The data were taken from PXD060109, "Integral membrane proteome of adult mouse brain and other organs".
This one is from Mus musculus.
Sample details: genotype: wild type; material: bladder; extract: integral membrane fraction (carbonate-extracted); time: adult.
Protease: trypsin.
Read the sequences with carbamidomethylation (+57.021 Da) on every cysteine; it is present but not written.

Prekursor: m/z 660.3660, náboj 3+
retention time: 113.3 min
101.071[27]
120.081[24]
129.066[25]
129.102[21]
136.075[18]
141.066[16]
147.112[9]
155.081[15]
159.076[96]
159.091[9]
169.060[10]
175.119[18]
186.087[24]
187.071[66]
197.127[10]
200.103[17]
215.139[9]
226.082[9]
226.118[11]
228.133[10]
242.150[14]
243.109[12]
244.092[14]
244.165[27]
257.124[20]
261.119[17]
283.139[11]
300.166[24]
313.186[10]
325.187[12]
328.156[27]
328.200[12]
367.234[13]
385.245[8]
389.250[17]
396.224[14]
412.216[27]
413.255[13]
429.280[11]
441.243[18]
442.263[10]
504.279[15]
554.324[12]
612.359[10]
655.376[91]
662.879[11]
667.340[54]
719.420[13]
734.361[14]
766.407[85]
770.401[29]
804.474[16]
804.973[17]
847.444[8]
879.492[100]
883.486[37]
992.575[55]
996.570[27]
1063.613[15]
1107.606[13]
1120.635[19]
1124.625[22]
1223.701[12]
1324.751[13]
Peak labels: 147.112 [y1 +K]; 244.165 [y2 +P]; 429.280 [y4 +GK]; 655.376 [y6 +PE]; 770.401 [y7 +D]; 883.486 [y8 +L]; 996.570 [y9 +I]; 1124.625 [y10 +Q]; 1223.701 [y11 +V]; 612.359 [y11++]; 1324.751 [y12 +T]; 662.879 [y12++]; 719.420 [y13++ +L]; 804.474 [y15++ +GL]; 187.071 [b2 +DA]; 244.092 [b3 +G]; 129.102 [y1-H2O]; 1107.606 [y10-NH3]; 169.060 [b2-H2O]; 226.082 [b3-H2O]; 159.076 [a2]; 243.109 [int(GQG)]; 385.245 [int(GLLT)]; 412.216 [int(PEGK)]; 442.263 [int(LTVQ)]; 101.071 [imm(Q)]; 804.973 [y15++ iso1]
Assignment: DAGQGLLTVQILDPEGKPK - 0.99
Mods: none; Mass error: +1.3 ppm; Intensity explained: 45%; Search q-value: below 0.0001; Protein: Filamin-C (Flnc, Q8VHX6); Protein's organism: Mus musculus; Order not shown by the fragments: D1-A2, G5-L6, P14-E15, G16-K17
Probable co-eluting peptide: GAAGALLVYDITR/2 at m/z 660.37, with 129.066 [b2]; 175.119 [y1]; 200.103 [b3]; 257.124 [b4]; 389.250 [y3]; 441.243 [b6]; 504.279 [y4]; 667.340 [y5]; 766.407 [y6]; 879.492 [y7]; 992.575 [y8]; 1063.613 [y9]; 1120.635 [y10]